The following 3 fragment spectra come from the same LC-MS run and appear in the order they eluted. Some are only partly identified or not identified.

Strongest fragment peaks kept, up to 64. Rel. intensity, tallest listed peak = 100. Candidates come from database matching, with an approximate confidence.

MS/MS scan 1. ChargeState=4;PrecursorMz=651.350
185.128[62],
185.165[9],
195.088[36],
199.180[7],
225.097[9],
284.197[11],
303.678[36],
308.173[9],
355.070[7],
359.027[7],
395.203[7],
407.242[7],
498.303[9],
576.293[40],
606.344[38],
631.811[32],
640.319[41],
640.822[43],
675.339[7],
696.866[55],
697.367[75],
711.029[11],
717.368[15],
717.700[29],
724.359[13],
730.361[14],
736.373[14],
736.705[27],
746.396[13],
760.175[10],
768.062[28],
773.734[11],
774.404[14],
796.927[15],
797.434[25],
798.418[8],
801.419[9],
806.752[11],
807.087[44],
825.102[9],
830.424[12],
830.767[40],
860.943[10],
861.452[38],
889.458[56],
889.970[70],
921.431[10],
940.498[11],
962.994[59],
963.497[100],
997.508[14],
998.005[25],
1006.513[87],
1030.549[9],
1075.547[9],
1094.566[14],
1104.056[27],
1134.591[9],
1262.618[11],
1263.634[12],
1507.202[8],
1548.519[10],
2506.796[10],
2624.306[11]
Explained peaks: y4 = 606.344; y4^2 = 303.678; y9^2 = 576.293; y10^2 +Q = 640.319; y11^2 +I = 696.866; y12^2 +V = 746.396; y13^2 +T = 796.927; y15^2 +GA = 860.943; y16^2 +G = 889.458; y17^2 +F = 962.994; y18^2 +S = 1006.513; y21^3 +IGH = 773.734; y22^3 +V = 806.752; y23^3 +A = 830.424; b2 +IA = 185.128; b3 +V = 284.197; y10-NH3 = 1262.618; y10-NH3^2 = 631.811; y18-H2O^2 = 997.508; y18-NH3^2 = 998.005; y20-H2O^2 = 1094.566; int GH = 195.088; int HS = 225.097; int IGH = 308.173; int IGHS = 395.203; int VIGH = 407.242; y10^2 13C = 640.822; y11^2 13C = 697.367; y13^2 13C = 797.434; y17^2 13C = 963.497
Candidate sequences:
  IAVIGHSFGGATVIQTLSEDQRFR, probability 99%
Theoretical neutral mass: 2601.3663 Da

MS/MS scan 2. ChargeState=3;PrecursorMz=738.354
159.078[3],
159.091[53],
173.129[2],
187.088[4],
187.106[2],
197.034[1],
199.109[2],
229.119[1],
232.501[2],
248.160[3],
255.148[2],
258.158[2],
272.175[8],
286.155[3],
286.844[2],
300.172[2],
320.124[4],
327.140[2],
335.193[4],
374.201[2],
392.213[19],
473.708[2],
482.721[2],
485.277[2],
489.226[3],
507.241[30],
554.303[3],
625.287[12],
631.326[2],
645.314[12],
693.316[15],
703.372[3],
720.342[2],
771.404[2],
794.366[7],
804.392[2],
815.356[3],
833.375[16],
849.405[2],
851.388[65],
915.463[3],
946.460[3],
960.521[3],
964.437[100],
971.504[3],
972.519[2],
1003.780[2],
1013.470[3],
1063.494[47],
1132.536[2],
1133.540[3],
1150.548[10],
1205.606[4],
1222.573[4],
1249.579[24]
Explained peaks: y2 +TK = 248.160; y3 +S = 335.193; y4 +G = 392.213; y5 +N[Deamidated] = 507.241; y6 +W = 693.316; y7 +T = 794.366; y8 +G = 851.388; y10 +WL = 1150.548; b5 = 485.277; b6 +C[Carbamidomethyl] = 645.314; b8 +FG = 849.405; b9 +D = 964.437; b9^2 = 482.721; b10 +V = 1063.494; b11 +W = 1249.579; b11^2 = 625.287; y3-H2O^2 = 159.091; y4-H2O = 374.201; y5-H2O = 489.226; y8-H2O = 833.375; y9-H2O = 946.460; y10-H2O = 1132.536; y10-NH3 = 1133.540; b9-H2O^2 = 473.708; int VW-CO = 258.158; int WL-CO = 272.175; int VW = 286.155; int WL = 300.172; int FGD = 320.124
Candidate sequences:
  RLGTGC[Carbamidomethyl]FGDVWLGTWN[Deamidated]GSTK, probability 99%
Theoretical neutral mass: 2212.0371 Da

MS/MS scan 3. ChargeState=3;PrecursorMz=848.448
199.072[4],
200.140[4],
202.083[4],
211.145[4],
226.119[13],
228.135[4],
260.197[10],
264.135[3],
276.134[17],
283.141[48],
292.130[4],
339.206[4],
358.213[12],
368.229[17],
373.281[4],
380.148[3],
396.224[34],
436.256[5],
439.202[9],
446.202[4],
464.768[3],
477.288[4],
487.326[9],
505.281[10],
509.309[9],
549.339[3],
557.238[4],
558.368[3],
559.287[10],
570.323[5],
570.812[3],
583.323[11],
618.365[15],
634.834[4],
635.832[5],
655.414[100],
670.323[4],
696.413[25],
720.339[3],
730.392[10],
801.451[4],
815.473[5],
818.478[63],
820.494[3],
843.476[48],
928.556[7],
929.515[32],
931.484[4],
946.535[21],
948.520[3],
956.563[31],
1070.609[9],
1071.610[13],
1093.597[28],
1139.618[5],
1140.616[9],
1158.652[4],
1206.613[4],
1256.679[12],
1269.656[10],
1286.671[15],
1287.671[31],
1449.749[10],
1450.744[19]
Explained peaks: y2 +IK = 260.197; y3 +I = 373.281; y4 +N = 487.326; y5 +A = 558.368; y6 +P = 655.414; y7 +Y = 818.478; y8 +Q = 946.535; y9 +F = 1093.597; y10 +Y = 1256.679; b2 +IP = 211.145; b3 +Q = 339.206; b4 +P = 436.256; b5 +L = 549.339; b6 +F = 696.413; b7 +F = 843.476; b8 +I = 956.563; b9 +N = 1070.609; b11 +SE = 1286.671; b12 +Y = 1449.749; y7-NH3 = 801.451; y8-NH3 = 929.515; y20-NH3^2 = 1206.613; b10-H2O = 1139.618; b10-NH3 = 1140.616; b11-NH3 = 1269.656; int IN-CO = 200.140; int NS = 202.083; int PQ = 226.119; int IN = 228.135; int QY-CO = 264.135; int FQ = 276.134; int PAN = 283.141; int QY = 292.130; int PLF = 358.213; int SEY = 380.148; int PANI = 396.224; int YFQ = 439.202; int YPAN = 446.202; int PLFF = 505.281; int PANII = 509.309; int PQPLF = 583.323; int PLFFI = 618.365; int PQPLFF = 730.392; b9 13C = 1071.610; b11 13C = 1287.671; b12 13C = 1450.744
Candidate sequences:
  IPQPLFFINSEYFQYPANIIK as its M+1 isotope, probability 65%
  IPQPLFFIN[Deamidated]SEYFQYPANIIK, probability 25%
A deamidated peptide is hard to tell from a heavier isotope of the unmodified one.

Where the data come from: The sample is from Homo sapiens. Recorded for this sample: material: extracellular vesicles from monocyte-derived macrophages. Peptides were produced with trypsin as the protease. Which fragmentation method? HCD.